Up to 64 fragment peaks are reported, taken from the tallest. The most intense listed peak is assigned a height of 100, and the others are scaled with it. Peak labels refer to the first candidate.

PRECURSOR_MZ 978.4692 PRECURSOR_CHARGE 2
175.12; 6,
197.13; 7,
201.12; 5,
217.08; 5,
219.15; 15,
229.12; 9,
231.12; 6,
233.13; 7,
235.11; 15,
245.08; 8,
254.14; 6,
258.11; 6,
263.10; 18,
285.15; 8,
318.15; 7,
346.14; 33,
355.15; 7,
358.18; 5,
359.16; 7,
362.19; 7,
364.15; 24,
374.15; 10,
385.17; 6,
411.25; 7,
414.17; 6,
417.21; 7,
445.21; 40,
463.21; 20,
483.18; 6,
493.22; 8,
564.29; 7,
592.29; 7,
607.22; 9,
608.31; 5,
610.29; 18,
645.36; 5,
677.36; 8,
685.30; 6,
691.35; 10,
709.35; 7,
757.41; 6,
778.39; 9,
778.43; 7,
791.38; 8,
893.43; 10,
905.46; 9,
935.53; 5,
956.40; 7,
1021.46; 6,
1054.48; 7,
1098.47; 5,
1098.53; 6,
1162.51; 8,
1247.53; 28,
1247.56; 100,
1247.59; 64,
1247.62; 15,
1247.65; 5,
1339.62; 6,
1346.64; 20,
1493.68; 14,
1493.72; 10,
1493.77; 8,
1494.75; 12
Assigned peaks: 677.36 (y6) | 778.39 (y7 +T) | 893.43 (y8 +D) | 1247.59 (y11 +PEQ) | 1346.64 (y12 +V) | 1493.72 (y13 +F) | 263.10 (b2 +DF) | 364.15 (b3 +T) | 463.21 (b4 +V) | 610.29 (b5 +F) | 709.35 (b6 +V) | 346.14 (b3-H2O) | 445.21 (b4-H2O) | 691.35 (b6-H2O) | 235.11 (a2)
Peptide: DFTVFVPEQDTSSQTVR
Conf.: 0.99
Lower-ranked matches: none in contention
PTMs: none; Calculated mass: 1954.9272 Da; Precursor mass error: -1.7 ppm; Protein match: FAS1 domain-containing protein (TASK_LOCUS4235, A0A0R3W2Y8); Protein positions: 32-48; Precursor neutral mass: 1954.924 Da; Residues the ladder does not order: D1-F2, P7-Q9, S12-R17

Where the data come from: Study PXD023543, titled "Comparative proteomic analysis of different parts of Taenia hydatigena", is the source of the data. The sample derives from Taenia hydatigena. The sample was digested using trypsin. Tandem mass spectra were obtained on TripleTOF 5600.